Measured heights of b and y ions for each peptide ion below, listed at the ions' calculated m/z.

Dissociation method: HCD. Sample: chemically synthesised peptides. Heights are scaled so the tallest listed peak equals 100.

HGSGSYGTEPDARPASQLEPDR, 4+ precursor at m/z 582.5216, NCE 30
<peaks>
> [175.119,3] y1
> [195.088,3] b2
> [323.633,2] b7++
> [374.156,2] b8++
> [390.207,3] y10+++
> [426.173,11] b5
> [484.579,34] y13+++
> [584.807,30] y10++
> [589.237,10] b6
> [620.326,45] y11++
> [646.258,12] b7
> [677.839,17] y12++
> [726.365,100] y13++
> [747.306,9] b8
> [790.887,4] y14++
> [841.411,2] y15++
> [876.348,12] b9
</peaks>

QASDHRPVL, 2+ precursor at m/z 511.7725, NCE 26
<peaks>
> [132.102,7] y1
> [200.103,32] b2
> [311.195,28] y5++
> [328.223,32] y3
> [412.225,32] y7++
> [446.225,54] b8++
> [447.743,33] y8++
> [484.324,33] y4
> [621.383,94] y5
> [695.322,21] b6
> [736.410,23] y6
> [823.442,100] y7
> [894.479,17] y8
</peaks>

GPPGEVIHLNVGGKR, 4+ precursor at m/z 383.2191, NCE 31
<peaks>
> [155.081,60] b2
> [175.119,30] y1
> [180.621,2] y3++
> [209.132,2] y4++
> [258.666,2] y5++
> [294.175,3] y8+++
> [303.214,3] y2
> [315.688,2] y6++
> [360.235,8] y3
> [372.230,6] y7++
> [417.257,55] y4
> [440.759,63] y8++
> [459.265,20] y13+++
> [497.301,25] y9++
> [516.325,32] y5
> [546.835,13] y10++
> [611.357,8] y11++
> [630.368,100] y6
> [639.867,59] y12++
> [743.452,77] y7
> [880.511,50] y8
> [993.595,12] y9
</peaks>

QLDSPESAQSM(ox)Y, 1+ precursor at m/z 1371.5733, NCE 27
<peaks>
> [242.150,2] b2
> [329.117,9] y2
> [357.177,3] b3
> [416.149,19] y3
> [444.209,9] b4
> [541.262,2] b5
> [544.207,23] y4
> [615.244,15] y5
> [670.304,16] b6
> [702.276,25] y6
> [757.336,12] b7
> [828.373,34] b8
> [831.319,1] y7
> [928.372,100] y8
> [956.432,37] b9
> [1015.404,27] y9
> [1043.464,15] b10
> [1130.431,6] y10
> [1190.499,12] b11
> [1243.515,2] y11
</peaks>

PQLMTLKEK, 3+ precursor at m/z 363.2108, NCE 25
<peaks>
> [147.113,26] y1
> [202.629,5] y3++
> [226.119,62] b2
> [259.171,12] y4++
> [276.155,36] y2
> [309.695,12] y5++
> [339.203,100] b3
> [375.215,12] y6++
> [404.250,67] y3
> [431.757,21] y7++
> [470.243,33] b4
> [471.260,10] b8++
> [495.786,14] y8++
> [517.334,60] y4
> [571.291,19] b5
> [618.382,83] y5
> [684.375,5] b6
> [749.423,38] y6
> [862.507,7] y7
</peaks>

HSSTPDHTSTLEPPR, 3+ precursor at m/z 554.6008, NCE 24
<peaks>
> [175.119,3] y1
> [225.098,35] b2
> [312.130,2] b3
> [356.703,2] y6++
> [369.224,90] y3
> [381.662,75] b7++
> [413.178,5] b4
> [432.186,100] b8++
> [450.743,3] y8++
> [475.702,27] b9++
> [498.267,38] y4
> [519.272,30] y9++
> [526.226,26] b10++
> [582.768,20] b11++
> [611.351,31] y5
> [625.258,35] b6
> [625.312,18] y11++
> [647.289,64] b12++
> [675.836,7] y12++
> [695.815,3] b13++
> [712.399,38] y6
> [719.352,44] y13++
> [762.317,9] b7
> [762.868,85] y14++
> [799.431,90] y7
> [900.479,44] y8
</peaks>

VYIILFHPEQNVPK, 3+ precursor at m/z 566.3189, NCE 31
<peaks>
> [147.113,7] y1
> [244.166,84] y2
> [263.139,67] b2
> [343.234,4] y3
> [376.223,9] b3
> [406.219,4] y7++
> [474.749,30] y8++
> [489.307,3] b4
> [548.283,20] y9++
> [585.336,4] y5
> [604.825,50] y10++
> [661.367,78] y11++
> [714.378,4] y6
> [717.909,100] y12++
> [799.440,34] y13++
> [811.431,88] y7
> [948.490,25] y8
> [1095.558,16] y9
> [1208.642,9] y10
> [1321.726,3] y11
> [1354.715,8] b11
</peaks>

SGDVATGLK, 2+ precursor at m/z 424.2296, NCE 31
<peaks>
> [145.061,65] b2
> [147.113,26] y1
> [260.088,86] b3
> [260.197,13] y2
> [317.218,29] y3
> [359.156,4] b4
> [418.266,45] y4
> [489.303,100] y5
> [588.372,55] y6
> [703.398,61] y7
> [760.420,43] y8
</peaks>

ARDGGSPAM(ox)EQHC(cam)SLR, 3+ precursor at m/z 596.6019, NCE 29
<peaks>
> [175.119,20] y1
> [321.154,20] b7++
> [336.666,40] y5++
> [343.172,7] b3
> [356.672,13] b8++
> [375.235,20] y3
> [400.695,13] y6++
> [430.190,13] b9++
> [465.217,7] y7++
> [494.711,13] b10++
> [535.266,67] y4
> [538.734,27] y8++
> [544.247,60] b6
> [558.741,7] b11++
> [622.779,20] y10++
> [627.270,20] b12++
> [672.325,100] y5
> [707.285,7] b13++
> [712.337,73] b8
> [723.317,13] y13++
> [750.801,13] b14++
> [780.830,20] y14++
> [800.383,33] y6
> [807.343,13] b15++
> [859.373,20] b9
> [929.426,33] y7
> [988.415,20] b10
> [1076.461,7] y8
> [1116.474,13] b11
</peaks>

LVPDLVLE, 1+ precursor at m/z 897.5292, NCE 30
<peaks>
> [213.160,19] b2
> [261.145,8] y2
> [425.239,100] b4
> [538.324,68] b5
> [637.392,16] b6
> [685.377,34] y6
> [750.476,6] b7
</peaks>

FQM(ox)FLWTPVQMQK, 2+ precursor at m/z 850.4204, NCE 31
<peaks>
> [147.113,5] y1
> [275.171,7] y2
> [276.134,55] b2
> [406.212,18] y3
> [423.170,37] b3
> [534.270,17] y4
> [570.238,14] b4
> [633.339,2] y5
> [683.322,6] b5
> [730.392,100] y6
> [831.439,56] y7
> [869.401,2] b6
> [970.449,2] b7
> [1017.519,70] y8
> [1130.603,27] y9
> [1277.671,15] y10
> [1424.707,8] y11
</peaks>

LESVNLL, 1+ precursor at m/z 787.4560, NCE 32
<peaks>
> [243.134,100] b2
> [245.186,18] y2
> [330.166,97] b3
> [359.229,18] y3
> [429.234,12] b4
> [543.277,46] b5
> [656.361,41] b6
</peaks>